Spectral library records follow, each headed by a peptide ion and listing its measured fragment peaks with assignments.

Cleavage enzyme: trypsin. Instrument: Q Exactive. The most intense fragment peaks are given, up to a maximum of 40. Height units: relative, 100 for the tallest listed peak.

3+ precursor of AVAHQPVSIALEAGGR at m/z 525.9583
peak 129.102 I=3
peak 142.144 I=1
peak 153.127 I=2
peak 171.113 I=2 (b2)
peak 175.117 I=2 (y1)
peak 178.053 I=5
peak 181.473 I=2
peak 185.164 I=3
peak 210.024 I=11
peak 212.020 I=3
peak 229.140 I=5
peak 261.109 I=15
peak 274.057 I=9
peak 306.376 I=7
peak 360.198 I=28 (y4)
peak 489.242 I=88 (y5)
peak 507.272 I=26 (b5)
peak 602.322 I=100 (y6)
peak 673.361 I=53 (y7)
peak 873.478 I=49 (y9)
peak 961.517 I=54
Certainty: very high

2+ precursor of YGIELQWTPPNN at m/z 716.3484
peak 171.112 I=2 (int(GI))
peak 212.102 I=3 (int(PN))
peak 242.149 I=1 (int(LQ))
peak 247.103 I=2 (y2)
peak 269.135 I=2
peak 300.154 I=2 (int(GIE))
peak 309.154 I=3 (int(PPN))
peak 327.129 I=6 (y3-17)
peak 327.166 I=4
peak 334.175 I=2 (b3)
peak 344.155 I=14 (y3)
peak 353.181 I=2 (int(ELQ-18))
peak 371.192 I=3 (int(ELQ))
peak 398.180 I=2
peak 407.156 I=3
peak 413.240 I=2 (int(GIEL))
peak 417.211 I=3
peak 424.181 I=32 (y4-17)
peak 435.222 I=2 (a4)
peak 441.207 I=100 (y4)
peak 445.207 I=2 (b4-18)
peak 463.217 I=8 (b4)
peak 531.274 I=3
peak 542.255 I=11 (y5)
peak 546.256 I=2
peak 548.308 I=3 (a5)
peak 576.298 I=2 (b5)
peak 591.278 I=1
peak 604.271 I=2
peak 635.385 I=5
peak 659.336 I=2
peak 677.357 I=2
peak 704.356 I=5 (b6)
peak 724.346 I=2
peak 750.410 I=2
peak 844.410 I=6
peak 860.381 I=4
peak 878.455 I=6
peak 936.506 I=8
peak 973.469 I=5 (b8-18)
Certainty: very high